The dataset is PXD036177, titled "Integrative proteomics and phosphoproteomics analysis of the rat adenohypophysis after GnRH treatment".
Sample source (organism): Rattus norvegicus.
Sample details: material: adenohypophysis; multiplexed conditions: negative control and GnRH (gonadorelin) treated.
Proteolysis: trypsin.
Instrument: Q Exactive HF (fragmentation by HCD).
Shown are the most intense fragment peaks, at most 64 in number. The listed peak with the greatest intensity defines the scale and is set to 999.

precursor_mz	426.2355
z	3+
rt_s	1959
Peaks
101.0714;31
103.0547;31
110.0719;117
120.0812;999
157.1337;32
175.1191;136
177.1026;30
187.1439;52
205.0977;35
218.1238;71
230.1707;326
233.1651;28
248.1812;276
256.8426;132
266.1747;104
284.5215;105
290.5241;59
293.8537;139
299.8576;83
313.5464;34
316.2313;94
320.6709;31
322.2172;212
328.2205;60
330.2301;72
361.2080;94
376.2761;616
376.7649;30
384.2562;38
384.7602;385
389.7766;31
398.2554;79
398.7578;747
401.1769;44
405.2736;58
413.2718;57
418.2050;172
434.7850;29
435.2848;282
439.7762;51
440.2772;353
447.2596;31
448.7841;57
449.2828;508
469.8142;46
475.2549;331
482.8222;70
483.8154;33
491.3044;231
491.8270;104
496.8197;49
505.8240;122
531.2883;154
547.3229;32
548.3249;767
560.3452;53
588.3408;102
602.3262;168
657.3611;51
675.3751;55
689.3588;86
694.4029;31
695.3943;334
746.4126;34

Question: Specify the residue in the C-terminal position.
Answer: R, that is, arginine.

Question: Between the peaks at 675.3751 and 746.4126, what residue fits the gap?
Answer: Gap of 71.0375 observed, consistent with residue mass 71.0371 for alanine (A).

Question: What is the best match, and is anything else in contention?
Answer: {"[TMT6plex]-MNLSAIQDR": "99%"}

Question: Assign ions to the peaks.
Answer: 475.25 = b(2), 230.17 = cleaved tag, 418.21 = y(3), 602.33 = y(5), 531.29 = y(4), 175.12 = y(1), 588.34 = b(3), 361.21 = b(1), 689.36 = y(6), 675.38 = b(4), 560.35 = a(3), 657.36 = b(4)-H2O, 401.18 = y(3)-NH3, 746.41 = b(5), 101.07 = Q immonium, 447.26 = a(2)

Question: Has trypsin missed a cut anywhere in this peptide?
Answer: Zero missed sites.